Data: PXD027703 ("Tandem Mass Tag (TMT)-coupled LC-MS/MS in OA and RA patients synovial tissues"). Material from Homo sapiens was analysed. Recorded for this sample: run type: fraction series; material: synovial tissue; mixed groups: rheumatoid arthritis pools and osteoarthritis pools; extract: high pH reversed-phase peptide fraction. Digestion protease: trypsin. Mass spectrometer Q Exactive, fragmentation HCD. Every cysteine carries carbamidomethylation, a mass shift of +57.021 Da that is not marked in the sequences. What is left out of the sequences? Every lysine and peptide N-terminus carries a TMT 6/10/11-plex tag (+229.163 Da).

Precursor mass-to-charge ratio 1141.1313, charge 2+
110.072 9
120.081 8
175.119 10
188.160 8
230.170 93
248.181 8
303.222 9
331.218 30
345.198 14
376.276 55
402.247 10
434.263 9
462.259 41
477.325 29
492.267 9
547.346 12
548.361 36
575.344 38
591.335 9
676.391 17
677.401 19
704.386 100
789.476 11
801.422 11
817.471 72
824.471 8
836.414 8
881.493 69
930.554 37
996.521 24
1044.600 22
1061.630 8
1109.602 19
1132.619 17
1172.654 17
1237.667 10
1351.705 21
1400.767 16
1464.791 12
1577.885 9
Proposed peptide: TMLELLNQLDGFEATK
Conf.: very high
Also possible: -
Chemical formula: C96[13C]8H171N21[15N]2O31S | Intensity explained: 89% | Bonds covered: 15 of 15 | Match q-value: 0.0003 | Protein's organism: Homo sapiens | Precursor neutral mass: 2280.248 Da | Order not shown by the fragments: none
Peak identities: 376.276 y1, 477.325 y2, 548.361 y3, 677.401 y4, 824.471 y5, 881.493 y6, 996.521 y7, 1109.602 y8, 1237.667 y9, 1351.705 y10, 1464.791 y11, 1577.885 y12, 331.218 b1, 462.259 b2, 575.344 b3, 704.386 b4, 817.471 b5, 930.554 b6, 1044.600 b7, 1172.654 b8, 1400.767 b10, 303.222 a1, 434.263 a2, 547.346 a3, 676.391 a4, 789.476 a5, 1132.619 precursor-NH3^2+, 120.081 imm F, 230.170 intact tag
Likely co-fragmented peptide: DFVMNLVNSLDIGNDNIR, charge 2, m/z 1139.60; its peaks: 175.119 y1, 402.247 y3, 492.267 b2, 591.335 b3, 801.422 y7, 836.414 b5